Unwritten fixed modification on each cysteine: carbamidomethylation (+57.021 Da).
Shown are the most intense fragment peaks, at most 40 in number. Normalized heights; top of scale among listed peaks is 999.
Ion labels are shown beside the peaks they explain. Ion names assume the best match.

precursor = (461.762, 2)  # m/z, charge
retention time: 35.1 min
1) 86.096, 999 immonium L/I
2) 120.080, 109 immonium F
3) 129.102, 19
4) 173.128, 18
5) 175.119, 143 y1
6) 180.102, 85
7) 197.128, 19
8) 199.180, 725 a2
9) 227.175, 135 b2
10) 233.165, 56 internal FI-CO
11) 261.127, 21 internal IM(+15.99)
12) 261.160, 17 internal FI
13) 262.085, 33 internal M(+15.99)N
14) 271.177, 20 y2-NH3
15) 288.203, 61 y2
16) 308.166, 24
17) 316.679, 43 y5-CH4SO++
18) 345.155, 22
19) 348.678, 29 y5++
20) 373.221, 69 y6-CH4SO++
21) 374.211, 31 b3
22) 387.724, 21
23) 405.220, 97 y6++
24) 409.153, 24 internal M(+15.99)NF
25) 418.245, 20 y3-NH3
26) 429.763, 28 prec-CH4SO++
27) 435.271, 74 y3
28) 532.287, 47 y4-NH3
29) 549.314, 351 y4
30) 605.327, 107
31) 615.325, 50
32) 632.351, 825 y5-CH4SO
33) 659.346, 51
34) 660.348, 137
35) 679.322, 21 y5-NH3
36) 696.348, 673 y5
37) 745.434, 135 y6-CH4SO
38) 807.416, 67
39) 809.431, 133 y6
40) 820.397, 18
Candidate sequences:
1) LIM(+15.99)NFIR [near certain, 99%]
Chemical formula: C42H71N11O10S | Monoisotopic mass: 921.5106 Da | Explained intensity: 89% | Cleavages seen: 6 of 6 | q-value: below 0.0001 | Source protein: DNA-directed RNA polymerase subunit beta (rpoB, A0A2D3LHQ5) | Location: 997-1003 | Taxon: Prevotella intermedia | Measured neutral mass: 921.509 Da | Order not shown by the fragments: none

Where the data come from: Sample species: Prevotella intermedia ATCC 25611 = DSM 20706. Sample details: strain: ATCC 25611. Protease for the digest: trypsin. These spectra were measured on Orbitrap Fusion Lumos.